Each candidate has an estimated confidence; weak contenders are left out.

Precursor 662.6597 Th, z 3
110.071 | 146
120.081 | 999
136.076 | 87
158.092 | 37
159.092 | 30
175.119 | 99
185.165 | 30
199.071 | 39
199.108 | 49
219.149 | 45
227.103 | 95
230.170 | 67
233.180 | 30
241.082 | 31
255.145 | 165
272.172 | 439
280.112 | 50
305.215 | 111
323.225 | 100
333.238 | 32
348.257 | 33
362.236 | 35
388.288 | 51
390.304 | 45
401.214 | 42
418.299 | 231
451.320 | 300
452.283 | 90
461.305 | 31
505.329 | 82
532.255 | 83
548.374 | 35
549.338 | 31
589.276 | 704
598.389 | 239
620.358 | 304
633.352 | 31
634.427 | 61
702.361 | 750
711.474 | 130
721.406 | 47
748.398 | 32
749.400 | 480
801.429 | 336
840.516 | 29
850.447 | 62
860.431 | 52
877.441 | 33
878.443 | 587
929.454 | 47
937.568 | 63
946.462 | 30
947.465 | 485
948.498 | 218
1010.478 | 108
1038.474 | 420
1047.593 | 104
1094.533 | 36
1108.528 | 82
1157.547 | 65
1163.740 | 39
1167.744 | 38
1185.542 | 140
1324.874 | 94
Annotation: 175.12 y1 +R | 272.17 y2 +P | 401.21 y3 +E | 532.26 y4 +M | 589.28 y5 +G | 702.36 y6 +L | 801.43 y7 +V | 948.50 y8 +F | 1108.53 y9 +C(+57.02) | 418.30 b1 +(+304.21)-I | 505.33 b2 +S | 620.36 b3 +D | 749.40 b4 +E | 878.44 b5 +E | 1038.47 b6 +C(+57.02) | 1185.54 b7 +F | 158.09 y1-NH3 | 255.15 y2-NH3 | 860.43 b5-H2O | 390.30 a1 | 721.41 a4 | 850.45 a5 | 1010.48 a6 | 1157.55 a7 | 199.11 EP-CO internal | 227.10 EP internal | 120.08 imm F | 305.22 whole tag
ID: (+304.21)-ISDEEC(+57.02)FVLGMEPR (0.99)
Modified residues: a TMTpro tag on the N-terminus and carbamidomethylation on C6
Molecular formula: C79[13C]7H137N19[15N]2O28S2
Monoisotopic mass: 1984.9559 Da
Mass error: +0.7 ppm
Intensity explained: 71%
Neutral mass: 1984.957 Da

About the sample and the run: The specimen is from Rattus norvegicus. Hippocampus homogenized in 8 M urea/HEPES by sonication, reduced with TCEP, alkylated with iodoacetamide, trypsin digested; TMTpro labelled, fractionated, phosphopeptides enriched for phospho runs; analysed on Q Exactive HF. Recorded for this sample: material: hippocampus; time: young adult (8 weeks old at start); tmt mix: ethanol gavage and water gavage rats; fraction: 15. Protein digestion was performed with trypsin. Source instrument: Q Exactive HF.